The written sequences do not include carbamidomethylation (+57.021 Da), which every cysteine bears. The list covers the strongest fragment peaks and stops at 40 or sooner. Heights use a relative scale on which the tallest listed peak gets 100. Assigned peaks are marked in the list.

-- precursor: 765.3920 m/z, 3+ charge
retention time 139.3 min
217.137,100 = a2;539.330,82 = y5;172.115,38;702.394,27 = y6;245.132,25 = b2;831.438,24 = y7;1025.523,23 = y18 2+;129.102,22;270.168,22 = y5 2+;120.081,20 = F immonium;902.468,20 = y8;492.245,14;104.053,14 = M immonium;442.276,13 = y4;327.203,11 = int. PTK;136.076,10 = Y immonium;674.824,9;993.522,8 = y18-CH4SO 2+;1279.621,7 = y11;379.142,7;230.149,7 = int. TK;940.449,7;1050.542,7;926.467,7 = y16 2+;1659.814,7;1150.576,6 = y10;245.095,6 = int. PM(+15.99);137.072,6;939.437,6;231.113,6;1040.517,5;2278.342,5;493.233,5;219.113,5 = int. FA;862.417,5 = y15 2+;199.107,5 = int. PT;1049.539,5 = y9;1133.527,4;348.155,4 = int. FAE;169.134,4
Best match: MIPTKPM(+15.99)TVETFAEYPPLGR - 99%
Mods: oxidation on M7 | Share of listed intensity explained: 75% | Stretches of unproven order: M1-I2, P3-T4, P6-V9, P17-R20

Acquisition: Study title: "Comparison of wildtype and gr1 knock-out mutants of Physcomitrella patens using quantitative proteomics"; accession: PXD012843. Source species: Physcomitrium patens. 15N metabolic labelling of protonema, mill homogenisation, SDS extraction, FASP tryptic digestion; nanoLC C18 50 cm gradient on Q Exactive Plus, positive mode, top-12 HCD data-dependent acquisition. Peptides were generated by digestion with trypsin. Fragmentation method: HCD.